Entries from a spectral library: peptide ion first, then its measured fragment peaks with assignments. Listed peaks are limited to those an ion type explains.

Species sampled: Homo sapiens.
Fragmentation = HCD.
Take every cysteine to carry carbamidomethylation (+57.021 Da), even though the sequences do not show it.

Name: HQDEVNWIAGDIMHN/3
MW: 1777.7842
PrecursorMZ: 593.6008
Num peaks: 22
159.091 100 immonium W
244.092 10 QD internal
252.108 7 y2-H2O
266.124 10 b2
269.105 13 MH internal
270.119 53 y2
357.176 5 IAGD internal
381.149 7 b3
401.158 16 y3
446.188 6 b7-H2O++
455.193 8 b7++
510.195 21 b4
514.245 5 y4
609.261 25 b5
629.275 6 y5
686.288 30 y6
723.303 94 b6
757.327 69 y7
870.420 10 y8
881.388 11 a7
892.360 6 b7-NH3
909.383 57 b7
Match probability: 99%